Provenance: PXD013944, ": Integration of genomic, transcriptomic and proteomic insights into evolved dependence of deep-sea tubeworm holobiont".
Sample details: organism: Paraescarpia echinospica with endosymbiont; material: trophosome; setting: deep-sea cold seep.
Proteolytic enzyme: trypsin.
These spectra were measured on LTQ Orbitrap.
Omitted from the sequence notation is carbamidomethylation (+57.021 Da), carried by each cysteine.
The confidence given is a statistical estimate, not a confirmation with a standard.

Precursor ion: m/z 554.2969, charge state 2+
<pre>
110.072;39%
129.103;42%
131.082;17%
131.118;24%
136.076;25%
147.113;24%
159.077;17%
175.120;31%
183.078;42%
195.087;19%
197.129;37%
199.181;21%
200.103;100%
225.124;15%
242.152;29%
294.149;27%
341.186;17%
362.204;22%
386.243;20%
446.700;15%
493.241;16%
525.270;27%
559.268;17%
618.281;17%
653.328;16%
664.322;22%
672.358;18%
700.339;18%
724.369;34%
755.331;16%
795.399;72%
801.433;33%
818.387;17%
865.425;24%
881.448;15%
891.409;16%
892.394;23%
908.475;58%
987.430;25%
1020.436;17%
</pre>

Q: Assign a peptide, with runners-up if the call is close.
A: AQIAAQYSGAK
How sure: 99%

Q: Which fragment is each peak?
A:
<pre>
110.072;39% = unassigned
129.103;42% = y1-H2O+
131.082;17% = unassigned
131.118;24% = unassigned
136.076;25% = Y immonium
147.113;24% = y1+
159.077;17% = unassigned
175.120;31% = unassigned
183.078;42% = b2-NH3+
195.087;19% = unassigned
197.129;37% = unassigned
199.181;21% = unassigned
200.103;100% = b2+
225.124;15% = unassigned
242.152;29% = unassigned
294.149;27% = unassigned
341.186;17% = unassigned
362.204;22% = y4+
386.243;20% = unassigned
446.700;15% = unassigned
493.241;16% = unassigned
525.270;27% = y5+
559.268;17% = unassigned
618.281;17% = unassigned
653.328;16% = y6+
664.322;22% = unassigned
672.358;18% = unassigned
700.339;18% = unassigned
724.369;34% = y7+
755.331;16% = unassigned
795.399;72% = y8+
801.433;33% = unassigned
818.387;17% = unassigned
865.425;24% = unassigned
881.448;15% = unassigned
891.409;16% = unassigned
892.394;23% = unassigned
908.475;58% = y9+
987.430;25% = unassigned
1020.436;17% = unassigned
</pre>